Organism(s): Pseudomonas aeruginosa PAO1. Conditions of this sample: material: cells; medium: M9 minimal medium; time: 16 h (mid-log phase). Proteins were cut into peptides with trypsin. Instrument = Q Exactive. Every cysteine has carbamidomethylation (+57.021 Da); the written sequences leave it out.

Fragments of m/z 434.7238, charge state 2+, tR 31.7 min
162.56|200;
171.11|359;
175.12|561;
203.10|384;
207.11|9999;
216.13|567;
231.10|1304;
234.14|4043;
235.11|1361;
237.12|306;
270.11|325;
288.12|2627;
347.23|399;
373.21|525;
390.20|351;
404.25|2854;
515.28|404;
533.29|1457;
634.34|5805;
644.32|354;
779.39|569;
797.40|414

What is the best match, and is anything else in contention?
AYTEGISK
Confidence in the match: very strong, 99%

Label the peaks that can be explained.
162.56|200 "n/a";
171.11|359 "int. GI";
175.12|561 "n/a";
203.10|384 "int. TE-CO";
207.11|9999 "a2";
216.13|567 "y2-H2O";
231.10|1304 "int. TE";
234.14|4043 "y2";
235.11|1361 "b2";
237.12|306 "n/a";
270.11|325 "int. TEG-H2O";
288.12|2627 "int. TEG";
347.23|399 "y3";
373.21|525 "n/a";
390.20|351 "y7-H2O^2";
404.25|2854 "y4";
515.28|404 "y5-H2O";
533.29|1457 "y5";
634.34|5805 "y6";
644.32|354 "n/a";
779.39|569 "y7-H2O";
797.40|414 "y7"

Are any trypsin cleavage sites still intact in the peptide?
No.